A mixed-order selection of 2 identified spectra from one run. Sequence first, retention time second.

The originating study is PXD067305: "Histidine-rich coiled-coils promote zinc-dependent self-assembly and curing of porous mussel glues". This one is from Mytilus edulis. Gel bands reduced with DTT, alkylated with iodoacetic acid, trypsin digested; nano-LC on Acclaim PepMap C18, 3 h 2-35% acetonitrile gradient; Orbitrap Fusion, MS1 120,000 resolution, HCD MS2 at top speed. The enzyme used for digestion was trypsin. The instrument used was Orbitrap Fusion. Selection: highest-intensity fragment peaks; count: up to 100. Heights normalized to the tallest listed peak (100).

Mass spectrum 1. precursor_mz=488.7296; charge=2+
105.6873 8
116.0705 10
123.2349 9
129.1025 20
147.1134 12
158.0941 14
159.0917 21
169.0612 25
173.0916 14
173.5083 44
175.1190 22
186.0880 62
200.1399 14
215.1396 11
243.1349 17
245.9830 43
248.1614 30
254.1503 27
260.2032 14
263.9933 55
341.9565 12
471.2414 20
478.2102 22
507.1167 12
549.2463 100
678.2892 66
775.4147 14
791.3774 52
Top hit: ANLEAECAR [0.99]
Fragment matches: [(158.0941, "a2"), (169.0612, "b2-NH3"), (175.1190, "y1"), (186.0880, "b2"), (215.1396, "int(LE-CO)"), (243.1349, "int(LE)"), (478.2102, "y4"), (549.2463, "y5"), (678.2892, "y6"), (791.3774, "y7")]
Eluted at 31.5 min

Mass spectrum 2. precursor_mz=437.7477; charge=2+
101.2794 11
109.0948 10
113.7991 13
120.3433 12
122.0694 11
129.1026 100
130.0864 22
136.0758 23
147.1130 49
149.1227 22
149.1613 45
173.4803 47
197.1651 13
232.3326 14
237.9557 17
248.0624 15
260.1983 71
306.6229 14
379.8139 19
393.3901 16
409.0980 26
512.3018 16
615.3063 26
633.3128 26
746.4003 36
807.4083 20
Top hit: KIEQ(deam)DLK [0.85] or KLEQ(deam)DLK [0.10]
Fragment matches (best match): [(129.1026, "y1-H2O"), (130.0864, "y1-NH3"), (147.1130, "y1"), (260.1983, "y2"), (615.3063, "b5"), (633.3128, "y5"), (746.4003, "y6")]
Eluted at 22.3 min